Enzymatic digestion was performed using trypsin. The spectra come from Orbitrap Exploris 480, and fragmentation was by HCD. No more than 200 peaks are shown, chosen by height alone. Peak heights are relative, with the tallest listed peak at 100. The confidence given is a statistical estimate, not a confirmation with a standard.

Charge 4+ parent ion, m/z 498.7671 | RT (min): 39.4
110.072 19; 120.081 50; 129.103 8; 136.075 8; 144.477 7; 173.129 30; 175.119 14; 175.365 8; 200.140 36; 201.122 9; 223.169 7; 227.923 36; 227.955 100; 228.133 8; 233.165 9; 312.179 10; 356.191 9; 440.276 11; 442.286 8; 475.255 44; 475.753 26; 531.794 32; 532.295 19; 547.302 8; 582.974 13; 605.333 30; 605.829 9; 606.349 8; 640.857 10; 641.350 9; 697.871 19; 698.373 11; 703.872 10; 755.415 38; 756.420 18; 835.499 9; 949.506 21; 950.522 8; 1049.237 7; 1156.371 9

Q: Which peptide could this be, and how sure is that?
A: NLQEINAFIGHSVEKHR
Chance of being right: 99%

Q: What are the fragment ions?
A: 175.119 (y(1)) | 312.179 (y(2)) | 440.276 (y(3)) | 755.415 (y(6)) | 949.506 (y(8)) | 475.255 (y(8)++) | 531.794 (y(9)++) | 605.333 (y(10)++) | 640.857 (y(11)++) | 697.871 (y(12)++) | 228.133 (b(2)) | 356.191 (b(3)) | 703.872 (b(13)-NH3++) | 200.140 (a(2)) | 110.072 (imm H) | 120.081 (imm F) | 475.753 (y(8)++ iso1) | 532.295 (y(9)++ iso1) | 605.829 (y(10)++ iso1) | 698.373 (y(12)++ iso1) | 756.420 (y(6) iso1)

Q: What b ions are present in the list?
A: b2 and b3.

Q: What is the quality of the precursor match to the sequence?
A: Error +2.8 ppm vs. calculated m/z 498.7657.

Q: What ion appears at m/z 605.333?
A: m/z 605.333 is y(10)++: the last 10 residues (FIGHSVEKHR), charge 2+.

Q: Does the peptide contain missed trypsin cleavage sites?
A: The missed-cleavage count is 1, with no cut after K15.